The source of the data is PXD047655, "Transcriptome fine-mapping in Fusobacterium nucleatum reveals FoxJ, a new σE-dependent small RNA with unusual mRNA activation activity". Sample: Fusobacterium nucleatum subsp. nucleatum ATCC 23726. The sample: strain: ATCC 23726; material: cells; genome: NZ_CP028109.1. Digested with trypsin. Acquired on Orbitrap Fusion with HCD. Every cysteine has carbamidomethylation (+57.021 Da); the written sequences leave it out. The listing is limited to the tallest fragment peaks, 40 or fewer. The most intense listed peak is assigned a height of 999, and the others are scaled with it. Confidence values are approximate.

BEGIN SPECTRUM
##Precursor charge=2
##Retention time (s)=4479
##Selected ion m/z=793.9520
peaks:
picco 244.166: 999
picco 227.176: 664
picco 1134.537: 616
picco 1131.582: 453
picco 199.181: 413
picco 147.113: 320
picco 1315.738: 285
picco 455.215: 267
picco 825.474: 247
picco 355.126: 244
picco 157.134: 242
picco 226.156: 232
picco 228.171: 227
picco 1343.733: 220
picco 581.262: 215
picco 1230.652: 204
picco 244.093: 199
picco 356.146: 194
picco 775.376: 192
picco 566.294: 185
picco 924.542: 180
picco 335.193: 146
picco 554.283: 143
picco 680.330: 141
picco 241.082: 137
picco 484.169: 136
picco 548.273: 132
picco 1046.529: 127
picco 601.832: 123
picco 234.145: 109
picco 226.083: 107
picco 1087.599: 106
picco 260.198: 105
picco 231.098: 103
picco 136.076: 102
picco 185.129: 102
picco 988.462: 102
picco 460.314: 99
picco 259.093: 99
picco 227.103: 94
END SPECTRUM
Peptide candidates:
1. AIFGRDDKLDVIPK | 90%
Modified residues: none
Elemental formula: C72H119N19O21
Theoretical neutral mass: 1585.8828 Da
Backbone bonds with an ion: 6 of 13
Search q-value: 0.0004
Organism: Fusobacterium nucleatum
Fragment assignments: y1 147.113, a2 157.134, b2 185.129, y2-H2O 226.156, y2 244.166, b10++ 566.294, b7 775.376, b10 1131.582, b11 1230.652, a12 1315.738, b12 1343.733
Probable second peptide in the scan: LLVKPEEVVMDTSK, 2+, precursor 794.44. Ions: b2 227.176, y2 234.145, y3 335.193, y5 581.262, y6 680.330, y10 1134.537